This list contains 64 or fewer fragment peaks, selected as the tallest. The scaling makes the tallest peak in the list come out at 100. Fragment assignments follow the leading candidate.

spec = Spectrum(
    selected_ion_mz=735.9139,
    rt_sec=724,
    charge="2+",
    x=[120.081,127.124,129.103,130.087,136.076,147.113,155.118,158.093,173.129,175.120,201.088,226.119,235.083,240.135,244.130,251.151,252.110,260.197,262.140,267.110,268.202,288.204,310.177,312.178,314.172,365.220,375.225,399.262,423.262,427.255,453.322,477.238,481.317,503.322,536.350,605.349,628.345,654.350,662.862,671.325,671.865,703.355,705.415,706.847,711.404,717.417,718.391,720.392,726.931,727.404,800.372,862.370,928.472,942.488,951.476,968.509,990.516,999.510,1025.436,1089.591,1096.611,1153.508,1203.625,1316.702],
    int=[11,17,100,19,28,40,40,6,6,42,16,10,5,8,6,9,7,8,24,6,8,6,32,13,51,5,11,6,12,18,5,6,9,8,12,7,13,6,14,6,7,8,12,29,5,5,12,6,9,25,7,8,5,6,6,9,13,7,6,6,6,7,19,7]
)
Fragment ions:
a1+	127.124
y1-H2O+	129.103
y1-NH3+	130.087
y1+	147.113
b1+	155.118
y2-H2O+	244.130
y2+	262.140
b2+	268.202
b3-NH3+	365.220
y3+	375.225
a4+	453.322
b4+	481.317
y4+	503.322
b10++	605.349
b11-NH3++	654.350
b11++	662.862
b6+	711.404
parent-NH3++	727.404
b8-NH3+	951.476
b8+	968.509
y8+	990.516
y9+	1089.591
b9+	1096.611
y10+	1203.625
y11+	1316.702
Call: (+26.02)-KLNVTEQEKIDK, probability 75%; or another sequence or form, probability 25%

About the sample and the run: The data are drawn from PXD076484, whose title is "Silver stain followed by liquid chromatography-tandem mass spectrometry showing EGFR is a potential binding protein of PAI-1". Taxon: Homo sapiens. Experimental condition: strain: Panc-1; material: pancreatic ductal adenocarcinoma cells; treatment: pull-down with bait Flag-PAI-1; extract: anti-Flag immunoprecipitate. For digestion, trypsin was used. Fragment spectra were generated by HCD and measured on Q Exactive Plus.